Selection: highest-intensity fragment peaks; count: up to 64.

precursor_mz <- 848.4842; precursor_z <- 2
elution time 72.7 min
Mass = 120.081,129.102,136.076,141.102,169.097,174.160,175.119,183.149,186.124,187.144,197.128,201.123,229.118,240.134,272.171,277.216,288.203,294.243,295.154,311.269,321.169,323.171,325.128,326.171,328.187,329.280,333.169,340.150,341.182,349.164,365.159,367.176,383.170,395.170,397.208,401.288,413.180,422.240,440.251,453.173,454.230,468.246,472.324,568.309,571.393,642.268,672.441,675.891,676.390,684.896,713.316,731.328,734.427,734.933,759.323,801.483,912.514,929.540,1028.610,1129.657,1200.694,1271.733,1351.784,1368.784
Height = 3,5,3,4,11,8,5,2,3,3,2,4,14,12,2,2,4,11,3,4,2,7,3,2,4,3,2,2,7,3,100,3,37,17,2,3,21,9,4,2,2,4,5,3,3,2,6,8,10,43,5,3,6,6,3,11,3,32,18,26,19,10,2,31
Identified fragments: internal PA-CO (141.10) | internal PA (169.10) | y1 (175.12) | internal VP (197.13) | a2 (201.12) | b2 (229.12) | internal PAA (240.13) | y2 (288.20) | b3 (328.19) | internal PAAT (341.18) | y3 (401.29) | internal PAATV (440.25) | y4 (472.32) | internal PAATVQ (568.31) | y5 (571.39) | y6 (672.44) | y13-H2O(2+) (675.89) | y13-H2O(2+) M+1 (676.39) | y13(2+) (684.90) | y14(2+) (734.43) | y14(2+) M+1 (734.93) | y7 (801.48) | y8-NH3 (912.51) | y8 (929.54) | y9 (1028.61) | y10 (1129.66) | y11 (1200.69) | y12 (1271.73) | y13 (1368.78)
Candidate: IDVPAATVQETVAILR
Confidence: very strong, 99%
Modified residues: none | Monoisotopic mass: 1694.9567 Da | Mass error: -1.7 ppm | Intensity explained: 53% | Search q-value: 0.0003 | From protein: Chaperone ATPase (HSP104, A0A1D8PTP9) | Location: 336-351 | Species: Candida albicans | Neutral mass: 1694.954 Da

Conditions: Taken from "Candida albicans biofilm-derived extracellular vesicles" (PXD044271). Species: Candida albicans. Sample conditions: strain: SC5314; material: biofilm-derived extracellular vesicles; medium: RPMI 1640 with HEPES; time: 48 h biofilm growth. The proteins underwent trypsin digestion. MS/MS acquired on Q Exactive HF.